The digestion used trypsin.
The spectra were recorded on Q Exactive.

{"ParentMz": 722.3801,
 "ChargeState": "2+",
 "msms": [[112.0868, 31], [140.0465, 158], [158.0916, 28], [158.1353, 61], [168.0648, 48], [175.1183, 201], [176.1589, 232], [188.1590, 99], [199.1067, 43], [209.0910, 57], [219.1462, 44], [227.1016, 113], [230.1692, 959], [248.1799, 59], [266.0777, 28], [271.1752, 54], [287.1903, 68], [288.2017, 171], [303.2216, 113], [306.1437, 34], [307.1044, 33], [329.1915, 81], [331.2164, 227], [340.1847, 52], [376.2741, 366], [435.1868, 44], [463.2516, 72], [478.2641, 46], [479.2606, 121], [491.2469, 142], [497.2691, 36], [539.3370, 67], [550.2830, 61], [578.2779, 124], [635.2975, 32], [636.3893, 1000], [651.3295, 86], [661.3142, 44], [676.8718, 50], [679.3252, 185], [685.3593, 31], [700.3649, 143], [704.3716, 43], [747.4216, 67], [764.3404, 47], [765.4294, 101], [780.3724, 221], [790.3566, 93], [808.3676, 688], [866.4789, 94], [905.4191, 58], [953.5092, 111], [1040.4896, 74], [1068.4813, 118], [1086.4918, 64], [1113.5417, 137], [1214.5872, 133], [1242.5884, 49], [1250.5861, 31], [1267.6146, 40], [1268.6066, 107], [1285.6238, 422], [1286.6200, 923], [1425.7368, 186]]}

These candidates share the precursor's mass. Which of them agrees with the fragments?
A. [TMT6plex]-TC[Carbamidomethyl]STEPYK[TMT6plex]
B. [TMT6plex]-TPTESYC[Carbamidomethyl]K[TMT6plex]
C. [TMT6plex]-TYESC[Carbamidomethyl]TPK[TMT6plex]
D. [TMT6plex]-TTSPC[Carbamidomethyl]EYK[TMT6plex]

Choose A, [TMT6plex]-TC[Carbamidomethyl]STEPYK[TMT6plex].

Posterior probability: 99%
Assigned peaks: 376.2741 (y1), 539.3370 (y2), 636.3893 (y3), 765.4294 (y4), 866.4789 (y5), 953.5092 (y6), 1113.5417 (y7), 331.2164 (b1), 491.2469 (b2), 578.2779 (b3), 679.3252 (b4), 808.3676 (b5), 905.4191 (b6), 1068.4813 (b7), 747.4216 (y4-H2O), 661.3142 (b4-H2O), 790.3566 (b5-H2O), 303.2216 (a1), 463.2516 (a2), 550.2830 (a3), 651.3295 (a4), 780.3724 (a5), 1040.4896 (a7), 199.1067 (internal EP-CO), 209.0910 (internal EP-H2O), 227.1016 (internal EP), 230.1692 (whole tag)